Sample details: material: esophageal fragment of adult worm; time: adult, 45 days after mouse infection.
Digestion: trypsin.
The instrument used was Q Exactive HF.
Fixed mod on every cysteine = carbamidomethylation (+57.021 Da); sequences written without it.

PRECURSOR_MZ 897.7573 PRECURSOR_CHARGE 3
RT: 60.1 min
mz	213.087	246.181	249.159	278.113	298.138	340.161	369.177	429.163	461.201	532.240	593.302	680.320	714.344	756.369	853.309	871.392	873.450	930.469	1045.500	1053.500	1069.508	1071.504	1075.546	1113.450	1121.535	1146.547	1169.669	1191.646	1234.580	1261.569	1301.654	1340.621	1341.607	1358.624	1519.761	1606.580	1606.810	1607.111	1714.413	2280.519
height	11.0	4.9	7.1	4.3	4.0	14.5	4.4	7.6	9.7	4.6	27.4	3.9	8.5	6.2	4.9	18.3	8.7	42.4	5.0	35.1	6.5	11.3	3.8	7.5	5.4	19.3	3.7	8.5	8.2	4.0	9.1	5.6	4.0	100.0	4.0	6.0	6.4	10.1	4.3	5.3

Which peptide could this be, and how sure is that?
PNQPGVYDVTYVPDTDGPCQIEVK
Match confidence: secure, 99%

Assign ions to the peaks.
- 213.087: internal PD
- 246.181: y2
- 340.161: b3
- 429.163: internal PDTD
- 532.240: internal PGVYD
- 593.302: b6
- 756.369: b7
- 871.392: b8
- 873.450: y7
- 930.469: y8
- 1045.500: y9
- 1053.500: b10-H2O
- 1071.504: b10
- 1146.547: y10
- 1234.580: b11
- 1261.569: y11
- 1340.621: y12-H2O
- 1341.607: y12-NH3
- 1358.624: y12

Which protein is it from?
Filamin (A0A5K4E8T7), residues 1491 to 1514 (not unique: other genes encoding it, 5).

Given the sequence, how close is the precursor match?
Theory gives m/z 897.7584; the error is then -1.2 ppm.

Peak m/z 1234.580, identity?
The peak at m/z 1234.580 is assigned to b11, which represents the first 11 residues (PNQPGVYDVTY), charge 1+.

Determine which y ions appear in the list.
y2, y7, y8, y9, y10, y11 and y12.